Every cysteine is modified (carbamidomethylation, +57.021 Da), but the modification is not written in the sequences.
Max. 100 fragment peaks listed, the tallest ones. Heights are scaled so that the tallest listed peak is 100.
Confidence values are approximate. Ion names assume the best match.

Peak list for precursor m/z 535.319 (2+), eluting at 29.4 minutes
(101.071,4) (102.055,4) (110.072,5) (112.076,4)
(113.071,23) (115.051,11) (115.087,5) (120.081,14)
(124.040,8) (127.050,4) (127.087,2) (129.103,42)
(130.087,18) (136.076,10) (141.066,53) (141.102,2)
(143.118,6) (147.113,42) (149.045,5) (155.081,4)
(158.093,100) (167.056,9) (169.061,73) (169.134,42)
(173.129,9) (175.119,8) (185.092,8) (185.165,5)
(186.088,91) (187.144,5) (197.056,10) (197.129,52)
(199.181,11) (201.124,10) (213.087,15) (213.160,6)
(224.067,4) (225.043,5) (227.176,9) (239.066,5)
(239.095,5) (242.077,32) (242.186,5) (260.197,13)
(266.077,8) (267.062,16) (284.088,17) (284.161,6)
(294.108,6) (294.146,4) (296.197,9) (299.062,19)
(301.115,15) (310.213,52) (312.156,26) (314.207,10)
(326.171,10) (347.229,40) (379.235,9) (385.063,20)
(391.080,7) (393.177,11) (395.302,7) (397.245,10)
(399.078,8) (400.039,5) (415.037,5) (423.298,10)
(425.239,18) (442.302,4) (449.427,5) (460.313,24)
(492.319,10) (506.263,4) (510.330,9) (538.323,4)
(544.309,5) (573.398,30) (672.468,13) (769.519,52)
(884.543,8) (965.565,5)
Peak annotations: 129.103 is y1-H2O | 130.087 is y1-NH3 | 147.113 is y1 | 158.093 is a2 | 169.061 is b2-NH3 | 169.134 is internal PV-CO | 173.129 is internal IS-CO | 185.092 is internal DP-CO | 185.165 is internal VL-CO | 186.088 is b2 | 197.129 is internal PV | 199.181 is internal LI-CO | 201.124 is internal IS | 213.087 is internal DP | 213.160 is internal VL | 227.176 is internal LI | 242.186 is y2-H2O | 260.197 is y2 | 284.088 is b3-NH3 | 296.197 is internal LIS-H2O | 301.115 is b3 | 310.213 is internal PVL | 312.156 is internal DPV | 314.207 is internal LIS | 347.229 is y3 | 423.298 is internal PVLI | 425.239 is internal DPVL | 442.302 is y4-H2O | 460.313 is y4 | 510.330 is internal PVLIS | 573.398 is y5 | 672.468 is y6 | 769.519 is y7 | 884.543 is y8
Suggested sequence: NADPVLISLK 0.99
Modifications: none; Calculated mass: 1068.6179 Da; Share of listed intensity explained: 67%; Bond coverage: 8 of 9; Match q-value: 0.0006; Protein match: Coronin (CORO1C, A0A3Q2IEP2); Location: 382-391; Species: Equus caballus; Measured neutral mass: 1068.623 Da; Order not shown by the fragments: N1-A2

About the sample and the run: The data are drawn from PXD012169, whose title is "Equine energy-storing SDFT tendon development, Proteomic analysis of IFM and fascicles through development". In terms of species, the sample is from Equus caballus. Recorded for this sample: material: superficial digital flexor tendon interfascicular matrix. Peptides were produced with trypsin as the protease. The spectra were recorded on Q Exactive.